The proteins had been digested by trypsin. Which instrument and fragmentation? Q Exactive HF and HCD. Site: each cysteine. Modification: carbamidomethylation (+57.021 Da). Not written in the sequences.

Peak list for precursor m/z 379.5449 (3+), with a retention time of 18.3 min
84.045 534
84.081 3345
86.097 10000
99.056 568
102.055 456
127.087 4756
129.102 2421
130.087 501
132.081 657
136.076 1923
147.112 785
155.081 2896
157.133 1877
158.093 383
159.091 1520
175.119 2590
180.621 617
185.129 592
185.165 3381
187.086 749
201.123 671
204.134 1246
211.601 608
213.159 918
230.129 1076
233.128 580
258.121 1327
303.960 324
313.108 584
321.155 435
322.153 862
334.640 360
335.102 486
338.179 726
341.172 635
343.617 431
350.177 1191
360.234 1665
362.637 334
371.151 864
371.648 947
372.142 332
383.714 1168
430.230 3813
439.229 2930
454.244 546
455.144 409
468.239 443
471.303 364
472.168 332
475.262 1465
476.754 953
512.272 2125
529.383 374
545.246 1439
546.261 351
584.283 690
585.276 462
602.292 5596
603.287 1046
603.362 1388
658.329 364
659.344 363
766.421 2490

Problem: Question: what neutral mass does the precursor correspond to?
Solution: Evaluating 3 × (m/z − 1.00728) gives 1135.613 Da.

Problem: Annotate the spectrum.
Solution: 175.119 = y1; 360.234 = y3; 180.621 = y3++; 475.262 = y4; 603.362 = y5; 766.421 = y6; 383.714 = y6++; 476.754 = y7++; 512.272 = y8++; 185.129 = b2; 158.093 = y1-NH3; 468.239 = y7-NH3++; 157.133 = a2; 84.081 = imm K-NH3; 86.097 = imm L/I; 136.076 = imm Y; 159.091 = imm W

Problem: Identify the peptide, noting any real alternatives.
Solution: IAWYKDGKR
Estimated probability: 0.99
Alternative assignments: none found

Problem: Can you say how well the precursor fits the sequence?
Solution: theoretical_mz=379.5452; error=-0.8 ppm.

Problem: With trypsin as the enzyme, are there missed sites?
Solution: Missed after K5 and K8; count 2.